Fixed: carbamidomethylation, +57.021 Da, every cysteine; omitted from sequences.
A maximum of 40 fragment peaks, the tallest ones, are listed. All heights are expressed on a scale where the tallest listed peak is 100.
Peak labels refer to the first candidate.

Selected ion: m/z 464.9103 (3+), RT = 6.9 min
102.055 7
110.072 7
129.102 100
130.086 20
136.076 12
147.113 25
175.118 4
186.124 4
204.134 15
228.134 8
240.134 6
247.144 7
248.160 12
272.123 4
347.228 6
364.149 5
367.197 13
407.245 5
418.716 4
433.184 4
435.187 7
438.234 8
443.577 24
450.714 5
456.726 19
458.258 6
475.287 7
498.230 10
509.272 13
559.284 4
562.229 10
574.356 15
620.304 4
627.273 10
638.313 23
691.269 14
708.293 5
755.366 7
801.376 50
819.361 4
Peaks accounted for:
147.113  y1
248.160  y2
347.228  y3
475.287  y4
574.356  y5
433.184  b3
562.229  b4
691.269  b5
819.361  b6
129.102  y1-H2O
130.086  y1-NH3
458.258  y4-NH3
407.245  y7-H2O(2+)
498.230  b4-CH4SO
627.273  b5-CH4SO
755.366  b6-CH4SO
450.714  b7-H2O(2+)
443.577  prec-CH4SO(3+)
102.055  Imm-E
Candidate sequences: {"RM(ox)EEEKVQVTK": "almost certain"}
Modified residues: oxidation on M2
Theoretical neutral mass: 1391.7079 Da
Error: +0.9 ppm
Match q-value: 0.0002
Neutral mass: 1391.709 Da
Order not fixed by the main ion series: R1-E3

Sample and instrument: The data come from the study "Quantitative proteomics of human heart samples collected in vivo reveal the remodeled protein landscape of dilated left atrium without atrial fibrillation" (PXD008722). The sample analysed here came from Homo sapiens. Sample details: material: right atrium biopsy; clinical group: mitral valve regurgitation; fraction: 9. Cleaved with trypsin. Fragmentation: HCD; instrument: Q Exactive.